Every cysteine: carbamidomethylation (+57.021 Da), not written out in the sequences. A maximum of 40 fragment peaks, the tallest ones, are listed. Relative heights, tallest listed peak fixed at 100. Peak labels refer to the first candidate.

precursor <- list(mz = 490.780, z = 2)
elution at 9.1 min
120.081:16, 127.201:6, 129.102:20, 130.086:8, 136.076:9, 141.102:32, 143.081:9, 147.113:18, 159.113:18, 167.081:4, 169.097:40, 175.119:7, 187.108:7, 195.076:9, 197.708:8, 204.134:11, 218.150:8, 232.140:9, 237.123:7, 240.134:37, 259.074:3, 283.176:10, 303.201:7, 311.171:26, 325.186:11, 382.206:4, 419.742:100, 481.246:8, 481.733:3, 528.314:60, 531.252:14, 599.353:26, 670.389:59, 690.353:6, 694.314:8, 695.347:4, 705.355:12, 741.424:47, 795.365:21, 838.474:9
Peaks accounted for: 147.113: y1 +K; 204.134: y2 +G; 303.201: y3 +V; 528.314: y6 +PGA; 599.353: y7 +A; 670.389: y8 +A; 741.424: y9 +A; 838.474: y10 +P; 419.742: y10^2; 143.081: b2 +AA; 240.134: b3 +P; 311.171: b4 +A; 382.206: b5 +A; 129.102: y1-H2O; 130.086: y1-NH3; 187.108: y2-NH3; 283.176: a4; 141.102: internal AP-CO; 169.097: internal AP; 325.186: internal PGAV
Plausible peptides:
- AAPAAAPGAVGK - 0.99
PTMs: none
Intensity explained: 75%
Backbone bonds with an ion: 8 of 11
Source protein: ATP synthase subunit beta (ATP5B, A0A2B4SJB0)
Residues: 65-76
Neutral mass: 979.545 Da
Peptide ends: one end was not made by the enzyme
Order not shown by the fragments: P7-A9

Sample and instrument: Proteolytic enzyme: trypsin. The method of fragmentation was HCD.